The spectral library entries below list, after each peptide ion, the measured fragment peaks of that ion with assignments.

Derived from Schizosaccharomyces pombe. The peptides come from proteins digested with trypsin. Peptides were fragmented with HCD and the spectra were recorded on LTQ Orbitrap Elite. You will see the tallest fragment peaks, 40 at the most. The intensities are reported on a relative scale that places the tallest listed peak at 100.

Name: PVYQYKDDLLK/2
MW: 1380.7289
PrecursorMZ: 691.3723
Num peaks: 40
129.102 15 y1-H2O
130.086 16 y1-NH3
136.075 9 immonium Y
147.113 37 y1
169.133 100 a2
197.129 74 b2
260.196 19 y2
292.129 8 int(YQ)
360.191 23 b3
373.279 17 y3
488.247 22 b4
488.307 11 y4
505.230 5 b8++
547.774 8
561.772 8 b9++
585.320 5 y5-H2O
593.311 90 y9++
603.335 11 y5
604.317 10
618.315 7 b10++
642.843 31 y10++
651.317 9 b5
682.367 11 precursor-H2O++
682.860 20 precursor-NH3++
731.428 18 y6
876.442 6
894.495 44 y7
926.409 5
955.420 5
1005.530 10 y8-NH3
1009.467 18 b8
1010.455 9
1022.553 28 y8
1039.510 10
1122.553 19 b9
1123.534 6
1185.612 94 y9
1235.629 24 b10
1284.653 6
1285.647 6
Match probability: 0.99